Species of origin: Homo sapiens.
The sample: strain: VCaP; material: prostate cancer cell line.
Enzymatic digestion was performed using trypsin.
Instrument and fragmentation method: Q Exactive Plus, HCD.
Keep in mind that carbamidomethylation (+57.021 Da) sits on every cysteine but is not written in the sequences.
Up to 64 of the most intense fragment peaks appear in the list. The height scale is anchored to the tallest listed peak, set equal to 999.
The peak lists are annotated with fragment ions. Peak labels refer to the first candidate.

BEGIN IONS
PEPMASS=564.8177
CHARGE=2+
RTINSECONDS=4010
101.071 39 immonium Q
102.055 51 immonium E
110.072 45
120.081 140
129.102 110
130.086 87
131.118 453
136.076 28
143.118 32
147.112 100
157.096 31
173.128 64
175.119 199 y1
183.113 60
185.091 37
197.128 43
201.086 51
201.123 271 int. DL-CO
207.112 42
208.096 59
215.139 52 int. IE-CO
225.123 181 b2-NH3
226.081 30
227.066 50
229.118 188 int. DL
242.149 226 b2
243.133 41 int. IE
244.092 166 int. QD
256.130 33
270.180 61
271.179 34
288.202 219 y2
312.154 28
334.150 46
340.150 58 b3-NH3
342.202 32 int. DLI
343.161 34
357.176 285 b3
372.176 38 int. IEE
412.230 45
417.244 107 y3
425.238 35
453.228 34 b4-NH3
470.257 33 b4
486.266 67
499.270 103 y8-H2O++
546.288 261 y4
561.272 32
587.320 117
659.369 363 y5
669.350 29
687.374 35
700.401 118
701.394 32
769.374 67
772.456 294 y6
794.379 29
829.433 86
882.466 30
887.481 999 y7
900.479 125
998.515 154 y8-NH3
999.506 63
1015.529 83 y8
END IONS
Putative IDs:
  LQDLIEEIR, probability 99%
Calculated monoisotopic mass: 1127.6186 Da
Matched intensity: 63%
Protein's organism: Homo sapiens
Observed mass: 1127.621 Da